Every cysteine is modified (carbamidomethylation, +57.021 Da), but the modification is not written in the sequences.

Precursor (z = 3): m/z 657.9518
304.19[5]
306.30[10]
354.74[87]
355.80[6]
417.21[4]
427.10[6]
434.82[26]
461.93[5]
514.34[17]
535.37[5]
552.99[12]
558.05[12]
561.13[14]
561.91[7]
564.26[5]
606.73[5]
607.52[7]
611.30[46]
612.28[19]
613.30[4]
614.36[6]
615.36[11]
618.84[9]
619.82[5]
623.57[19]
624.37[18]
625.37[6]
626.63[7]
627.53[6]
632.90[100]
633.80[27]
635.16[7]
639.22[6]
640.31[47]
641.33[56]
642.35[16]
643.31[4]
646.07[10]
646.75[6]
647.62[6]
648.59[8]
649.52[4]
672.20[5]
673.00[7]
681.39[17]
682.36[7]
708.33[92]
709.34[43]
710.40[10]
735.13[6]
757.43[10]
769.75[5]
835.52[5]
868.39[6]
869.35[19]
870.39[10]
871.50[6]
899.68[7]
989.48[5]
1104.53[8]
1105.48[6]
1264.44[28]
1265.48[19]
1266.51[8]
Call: GMHVQEYGSDCPPPNQR, confident, 99%
PTMs: only the fixed ones | Formula: C81H122N26O28S2 | Precursor mass error: -1.4 ppm | Bond coverage: 9 of 16 | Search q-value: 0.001 | Protein: Histone acetyltransferase p300 (EP300, Q09472) | Residues: 1375-1391 | Species: Homo sapiens | Stretches of unproven order: G1-E6, G8-S9, Q16-R17
Peak labels: y5 2+ (306.30) | y6 2+ (354.74) | y3 (417.21) | y7 2+ (434.82) | y4 (514.34) | b10 2+ (552.99) | y10 2+ (564.26) | y5 (611.30) | y5 iso1 (612.28) | b11 2+ (632.90) | y11 2+ (646.07) | b12-H2O 2+ (672.20) | b12 2+ (681.39) | y6 (708.33) | y6 iso1 (709.34) | b15 2+ (835.52) | y7 (868.39) | b9 (989.48) | b10 (1104.53) | b10 iso1 (1105.48) | b11 (1264.44) | b11 iso1 (1265.48)

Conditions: Sample organism: Homo sapiens. TET2 band excised from SDS-PAGE gel, destained, in-gel digested; LC-MS/MS on LTQ Orbitrap Elite; searched in Proteome Discoverer for lysine acetylation, label-free quantification of peptide peak areas. Protein digestion was performed with trypsin. Mass spectrometer LTQ Orbitrap Elite, fragmentation CID. The fragment scans are low resolution (about ±0.5 m/z).